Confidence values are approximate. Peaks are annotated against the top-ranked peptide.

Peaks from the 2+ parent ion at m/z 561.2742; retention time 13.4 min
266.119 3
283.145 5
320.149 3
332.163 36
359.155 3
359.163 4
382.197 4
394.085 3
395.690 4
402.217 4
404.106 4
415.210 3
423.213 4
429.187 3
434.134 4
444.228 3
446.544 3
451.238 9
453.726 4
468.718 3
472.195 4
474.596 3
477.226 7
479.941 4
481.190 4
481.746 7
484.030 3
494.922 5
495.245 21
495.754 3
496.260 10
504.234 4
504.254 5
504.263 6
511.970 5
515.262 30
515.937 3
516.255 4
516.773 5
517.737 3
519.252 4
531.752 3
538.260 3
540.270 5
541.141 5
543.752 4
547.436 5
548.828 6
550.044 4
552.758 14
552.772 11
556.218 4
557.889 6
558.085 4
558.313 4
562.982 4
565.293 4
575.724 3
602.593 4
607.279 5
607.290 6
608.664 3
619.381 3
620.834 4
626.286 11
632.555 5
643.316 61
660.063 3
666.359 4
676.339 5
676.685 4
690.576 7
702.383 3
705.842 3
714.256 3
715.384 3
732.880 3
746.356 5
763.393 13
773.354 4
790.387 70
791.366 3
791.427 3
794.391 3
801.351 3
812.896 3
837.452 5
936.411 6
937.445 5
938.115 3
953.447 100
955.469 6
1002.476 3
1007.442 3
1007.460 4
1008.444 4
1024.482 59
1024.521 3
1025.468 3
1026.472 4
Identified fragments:
359.155	y3 +PEN
515.262	y4 +R
643.316	y5 +Q
790.387	y6 +F
395.690	y6++
953.447	y7 +Y
477.226	y7++
1024.482	y8 +A
332.163	b3 +PAY
607.290	b5 +FQ
763.393	b6 +R
382.197	b6++
495.245	b8++ +PE
626.286	y5-NH3
773.354	y6-NH3
936.411	y7-NH3
468.718	y7-NH3++
1007.460	y8-NH3
504.234	y8-NH3++
746.356	b6-NH3
552.758	p-NH3++
Peptide matches:
1) PAYFQRPEN - 99%
PTMs: none | Explained intensity: 59% | Backbone bonds with an ion: 7 of 8 | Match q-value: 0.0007 | Protein's organism: Mus musculus | Neutral mass: 1120.534 Da | Order not fixed by the main ion series: P7-E8

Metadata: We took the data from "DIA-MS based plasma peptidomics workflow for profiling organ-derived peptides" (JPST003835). The sample was prepared from Mus musculus. Recorded for this sample: material: liver; extract: endogenous peptide extract. Measurement was carried out with no protease digestion. Source instrument: timsTOF HT.